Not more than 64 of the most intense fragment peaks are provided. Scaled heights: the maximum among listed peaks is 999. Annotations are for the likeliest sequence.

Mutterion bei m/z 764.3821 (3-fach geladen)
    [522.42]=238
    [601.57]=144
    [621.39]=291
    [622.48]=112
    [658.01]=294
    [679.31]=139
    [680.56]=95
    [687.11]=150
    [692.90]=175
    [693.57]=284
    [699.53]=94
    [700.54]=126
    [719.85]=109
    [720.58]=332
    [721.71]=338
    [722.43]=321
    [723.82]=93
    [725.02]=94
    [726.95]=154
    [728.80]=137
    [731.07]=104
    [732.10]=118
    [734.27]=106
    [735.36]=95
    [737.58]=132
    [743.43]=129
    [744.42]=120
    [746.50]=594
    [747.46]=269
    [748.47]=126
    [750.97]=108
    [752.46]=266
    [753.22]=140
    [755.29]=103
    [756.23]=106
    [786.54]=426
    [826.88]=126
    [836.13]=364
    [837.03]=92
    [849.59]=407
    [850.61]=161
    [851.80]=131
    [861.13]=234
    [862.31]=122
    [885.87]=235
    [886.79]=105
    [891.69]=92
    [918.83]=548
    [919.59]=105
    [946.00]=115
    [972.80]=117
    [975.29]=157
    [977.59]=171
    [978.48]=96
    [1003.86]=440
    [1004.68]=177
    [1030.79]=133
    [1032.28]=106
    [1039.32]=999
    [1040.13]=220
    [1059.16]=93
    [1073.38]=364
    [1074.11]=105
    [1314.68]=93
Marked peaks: y4 = 522.42; y5 = 621.39; y6 = 720.58; y7 = 849.59; y8 = 977.59; y12^2 = 732.10; y14^2 = 861.13; y15^2 = 918.83; y16^2 = 975.29; y17^2 = 1003.86; y18^2 = 1039.32; b11^2 = 601.57; b12 = 1314.68; b12^2 = 658.01; b13^2 = 721.71; b14^2 = 786.54; b15^2 = 836.13; b19^2 = 1073.38; y5 M+1 = 622.48; y7 M+1 = 850.61; y8 M+1 = 978.48
Leading candidate: DVAGLDEEKEDLQEVVDFLK
Probability correct: 99%
Calculated monoisotopic mass: 2290.1216 Da
Share of listed intensity explained: 50%
Backbone bonds with an ion: 13 of 19
Residues whose order the peaks leave open: D1-V2, K9-D11, D17-L19

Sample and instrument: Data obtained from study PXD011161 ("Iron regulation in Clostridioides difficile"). Source organism: Clostridioides difficile 050-P50-2011. Experimental condition: material: cells (cytoplasmic proteome); genotype: wild type; treatment: low iron; dose: 0.2 µM iron; time: exponential growth phase; medium: Clostridium difficile minimal medium (CDMM). Digestion: trypsin. Mass spectrometer LTQ Orbitrap Elite, fragmentation CID. Fragments were measured at unit resolution, so match them within 0.5 m/z.